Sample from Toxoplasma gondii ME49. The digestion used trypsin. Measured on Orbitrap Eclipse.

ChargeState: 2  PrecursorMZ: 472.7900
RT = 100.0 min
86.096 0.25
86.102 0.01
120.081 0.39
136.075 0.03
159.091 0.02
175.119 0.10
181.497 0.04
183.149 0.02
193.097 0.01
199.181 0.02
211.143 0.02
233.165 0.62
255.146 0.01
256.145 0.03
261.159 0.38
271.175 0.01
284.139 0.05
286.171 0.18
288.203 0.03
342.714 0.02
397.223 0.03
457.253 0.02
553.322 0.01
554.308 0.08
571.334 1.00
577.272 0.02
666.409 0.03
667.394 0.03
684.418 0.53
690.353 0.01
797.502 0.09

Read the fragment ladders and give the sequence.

Precursor (2+) at m/z 472.7900: neutral mass 943.565 Da.

The y ladder begins at 19.018 (water plus a proton) and is read from the C-terminus:
y1 175.119: +156.101 = R
y2 288.203: +113.084 = L/I
y4 571.334: +283.131 = a gap (could be P + W, in either order)
y5 684.418: +113.084 = L/I
y6 797.502: +113.084 = L/I
MH+ - last y ion: 147.07 = F

Partial sequence: FLL<gap 283.131>LR. Read L as L or I.

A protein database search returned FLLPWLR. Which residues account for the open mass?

The gap of 283.131 is PW, calculated 283.132.
The peptide's calculated mass is 943.564 Da.

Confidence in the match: confident, 99%
Peak annotations:
- Imm-L/I, 86.096
- Imm-F, 120.081
- Imm-W, 159.091
- y1, 175.119
- internal-LP-CO, 183.149
- internal-LP, 211.143
- a2, 233.165
- internal-PW-CO, 256.145
- b2, 261.159
- y2-NH3, 271.175
- internal-PW, 284.139
- y4^2+, 286.171
- y2, 288.203
- y5^2+, 342.714
- internal-LPW, 397.223
- y3-NH3, 457.253
- y4-H2O, 553.322
- y4-NH3, 554.308
- y4, 571.334
- y5-NH3, 667.394
- y5, 684.418
- y6, 797.502